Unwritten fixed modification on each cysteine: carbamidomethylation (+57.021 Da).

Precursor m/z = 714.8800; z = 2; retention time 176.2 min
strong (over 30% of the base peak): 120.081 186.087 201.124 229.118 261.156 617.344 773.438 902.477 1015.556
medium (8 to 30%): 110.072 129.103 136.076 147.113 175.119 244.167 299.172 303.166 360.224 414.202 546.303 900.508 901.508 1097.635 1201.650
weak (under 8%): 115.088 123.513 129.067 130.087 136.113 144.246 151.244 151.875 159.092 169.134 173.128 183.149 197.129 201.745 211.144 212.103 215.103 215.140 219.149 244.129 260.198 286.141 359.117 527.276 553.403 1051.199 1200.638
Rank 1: DLGQLEGVAWVNK
Certainty: confident
Mods: none
Formula: C64H101N17O20
Mass error: +3.2 ppm
Matched intensity: 69%
Bond coverage: 10 of 12
Protein: Interferon regulatory factor 3 (IRF3, Q14653)
Residues the ladder does not order: D1-L2, G7-V8
Peak identities: 201.124 = a_2, 229.118 = b_2, 773.438 = y_7, 902.477 = y_8, 186.087 = internal GQ, 261.156 = y_2, 617.344 = y_5, 1015.556 = y_9, 129.103 = y_1-H2O, 414.202 = b_4, 147.113 = y_1, 360.224 = y_3, 546.303 = y_4, 299.172 = internal LGQ, 1201.650 = y_11 isotope, 1200.638 = y_11, 286.141 = b_3, 159.092 = imm. W, 244.129 = y_2-NH3, 527.276 = b_5, 130.087 = y_1-NH3

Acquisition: Derived from Homo sapiens. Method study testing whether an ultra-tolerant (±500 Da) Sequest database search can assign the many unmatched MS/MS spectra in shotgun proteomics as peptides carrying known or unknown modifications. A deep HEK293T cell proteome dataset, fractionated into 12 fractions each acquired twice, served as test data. Conditions of this sample: strain: HEK293T; material: cells; method: Q Exactive, data-dependent MS/MS. Which fragmentation method? HCD.